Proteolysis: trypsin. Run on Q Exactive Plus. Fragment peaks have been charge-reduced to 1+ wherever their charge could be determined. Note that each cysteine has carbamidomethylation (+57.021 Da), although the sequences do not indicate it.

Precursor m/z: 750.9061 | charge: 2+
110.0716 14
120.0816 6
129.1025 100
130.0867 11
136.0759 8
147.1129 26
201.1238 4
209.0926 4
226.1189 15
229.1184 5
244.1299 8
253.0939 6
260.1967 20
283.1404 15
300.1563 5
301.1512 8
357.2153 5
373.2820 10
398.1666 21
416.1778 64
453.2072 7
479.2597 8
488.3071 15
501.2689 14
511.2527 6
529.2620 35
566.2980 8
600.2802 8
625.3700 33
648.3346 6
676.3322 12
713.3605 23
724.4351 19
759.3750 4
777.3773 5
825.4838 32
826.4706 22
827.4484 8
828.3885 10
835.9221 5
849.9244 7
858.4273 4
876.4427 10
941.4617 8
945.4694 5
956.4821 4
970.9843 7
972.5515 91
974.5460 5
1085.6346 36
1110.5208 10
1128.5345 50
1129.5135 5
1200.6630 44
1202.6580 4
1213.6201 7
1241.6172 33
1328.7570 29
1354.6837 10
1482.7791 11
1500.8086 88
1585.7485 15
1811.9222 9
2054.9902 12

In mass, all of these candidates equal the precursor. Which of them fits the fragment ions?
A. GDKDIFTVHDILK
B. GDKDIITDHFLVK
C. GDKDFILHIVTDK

A; GDKDIFTVHDILK. Matching the b and y ions to the spectrum gives 19 for A, 10 for B and 9 for C.

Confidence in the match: confident, 99%
Marked peaks:
Imm-H 110.07
Imm-F 120.08
y1-H2O 129.10
y1-NH3 130.09
y1 147.11
TV internal 201.12
DI internal 229.12
DK internal 244.13
HD internal 253.09
y2 260.20
b3-H2O 283.14
b3 301.15
KDI internal 357.22
y3 373.28
b4-H2O 398.17
b4 416.18
TVHD internal 453.21
HDIL internal 479.26
y4 488.31
a5 501.27
b5-H2O 511.25
b5 529.26
y5 625.37
a6 648.33
b6 676.33
y6 724.44
b7-H2O 759.38
b7 777.38
y7 825.48
b8 876.44
y8 972.55
y9 1085.63
b10-H2O 1110.52
b10 1128.53
y10 1200.66
a11 1213.62
b11 1241.62
y11 1328.76
precursor 1500.81